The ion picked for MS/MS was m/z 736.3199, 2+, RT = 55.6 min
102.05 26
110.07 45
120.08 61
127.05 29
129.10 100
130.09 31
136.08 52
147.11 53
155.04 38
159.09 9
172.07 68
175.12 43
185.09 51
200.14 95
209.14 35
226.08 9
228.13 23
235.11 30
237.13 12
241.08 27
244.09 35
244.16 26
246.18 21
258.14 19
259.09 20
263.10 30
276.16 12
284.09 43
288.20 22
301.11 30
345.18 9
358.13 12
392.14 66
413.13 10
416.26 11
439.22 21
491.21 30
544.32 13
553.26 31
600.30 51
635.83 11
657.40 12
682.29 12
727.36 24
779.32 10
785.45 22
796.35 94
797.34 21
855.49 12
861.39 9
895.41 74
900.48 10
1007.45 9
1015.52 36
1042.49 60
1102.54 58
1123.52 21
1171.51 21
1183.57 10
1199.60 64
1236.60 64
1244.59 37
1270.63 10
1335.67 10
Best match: GNEEFVNENYEK, 0.99
Molecular formula: C63H90N16O25
Monoisotopic mass: 1470.6263 Da
Error: -0.7 ppm
Share of listed intensity explained: 43%
Taxon: Mytilus edulis
Residues whose order the peaks leave open: G1-N2
Interpreted peaks:
102.05 26 "immonium E"
110.07 45 "?"
120.08 61 "immonium F"
127.05 29 "?"
129.10 100 "y1-H2O"
130.09 31 "y1-NH3"
136.08 52 "immonium Y"
147.11 53 "y1"
155.04 38 "b2-NH3"
159.09 9 "?"
172.07 68 "b2"
175.12 43 "?"
185.09 51 "?"
200.14 95 "?"
209.14 35 "?"
226.08 9 "?"
228.13 23 "?"
235.11 30 "?"
237.13 12 "?"
241.08 27 "?"
244.09 35 "?"
244.16 26 "?"
246.18 21 "?"
258.14 19 "y2-H2O"
259.09 20 "?"
263.10 30 "?"
276.16 12 "y2"
284.09 43 "b3-NH3"
288.20 22 "?"
301.11 30 "b3"
345.18 9 "?"
358.13 12 "int. NEN"
392.14 66 "?"
413.13 10 "b4-NH3"
416.26 11 "?"
439.22 21 "y3"
491.21 30 "?"
544.32 13 "?"
553.26 31 "y4"
600.30 51 "?"
635.83 11 "?"
657.40 12 "?"
682.29 12 "y5"
727.36 24 "?"
779.32 10 "y6-NH3"
785.45 22 "?"
796.35 94 "y6"
797.34 21 "?"
855.49 12 "?"
861.39 9 "?"
895.41 74 "y7"
900.48 10 "?"
1007.45 9 "?"
1015.52 36 "?"
1042.49 60 "y8"
1102.54 58 "?"
1123.52 21 "?"
1171.51 21 "y9"
1183.57 10 "?"
1199.60 64 "?"
1236.60 64 "?"
1244.59 37 "?"
1270.63 10 "?"
1335.67 10 "?"

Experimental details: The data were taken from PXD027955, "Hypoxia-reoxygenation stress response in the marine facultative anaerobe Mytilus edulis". The sample was prepared from Mytilus edulis. Sample details: material: digestive gland mitochondria; extract: phosphoprotein enrichment; treatment: hypoxia-reoxygenation (10 min anoxia, 15 min reoxygenation). Digestion was done with trypsin. What were the spectra measured on? Q Exactive.